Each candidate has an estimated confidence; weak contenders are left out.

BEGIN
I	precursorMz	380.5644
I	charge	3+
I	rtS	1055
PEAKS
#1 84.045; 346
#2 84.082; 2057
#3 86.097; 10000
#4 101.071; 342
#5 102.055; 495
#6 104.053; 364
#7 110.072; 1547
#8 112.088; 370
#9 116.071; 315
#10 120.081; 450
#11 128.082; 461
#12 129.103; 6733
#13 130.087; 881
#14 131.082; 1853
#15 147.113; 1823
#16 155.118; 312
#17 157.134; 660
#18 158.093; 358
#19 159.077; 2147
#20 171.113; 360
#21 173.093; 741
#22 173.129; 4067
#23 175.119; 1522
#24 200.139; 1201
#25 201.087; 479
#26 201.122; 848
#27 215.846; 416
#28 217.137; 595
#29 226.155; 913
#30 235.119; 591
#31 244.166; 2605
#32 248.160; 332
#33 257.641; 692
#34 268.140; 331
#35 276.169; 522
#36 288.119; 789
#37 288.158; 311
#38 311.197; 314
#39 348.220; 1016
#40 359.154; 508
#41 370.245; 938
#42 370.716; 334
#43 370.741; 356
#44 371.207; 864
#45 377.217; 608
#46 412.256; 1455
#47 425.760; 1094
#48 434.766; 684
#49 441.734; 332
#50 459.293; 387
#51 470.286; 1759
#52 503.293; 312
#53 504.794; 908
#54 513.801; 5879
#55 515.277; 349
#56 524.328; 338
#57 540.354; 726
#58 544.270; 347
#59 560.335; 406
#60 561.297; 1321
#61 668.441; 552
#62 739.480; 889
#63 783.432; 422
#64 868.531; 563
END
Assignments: y1 147.113; y2 244.166; y4 412.256; y5 540.354; y6 668.441; y7 739.480; y7^2 370.245; y8 868.531; y8^2 434.766; y9^2 470.286; y10^2 513.801; b2 201.122; y1-H2O 129.103; y1-NH3 130.087; y2-H2O 226.155; y8-H2O^2 425.760; y10-H2O^2 504.794; a2 173.129; int SA-CO 131.082; int SA 159.077; int AE-CO 173.093; int AK 200.139; int AE 201.087; int SAE 288.119; int SAEA 359.154; Imm-E-H2O 84.045; Imm-K-NH3 84.082; Imm-L/I 86.097; Imm-E 102.055
Proposed sequence: LSAEAKKPAPK (confidence 99%)
Intensity explained: 74%
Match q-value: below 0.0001
Residues whose order the peaks leave open: P8-A9

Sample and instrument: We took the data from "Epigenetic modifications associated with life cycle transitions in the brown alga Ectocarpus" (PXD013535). Sample from Ectocarpus siliculosus. Recorded for this sample: strain: Ec32; material: histones from isolated nuclei; extract: acid-extracted histones, SDS-PAGE gel band, protease digest. Digestion protease: trypsin. Spectra were recorded on Q Exactive HF-X using HCD fragmentation.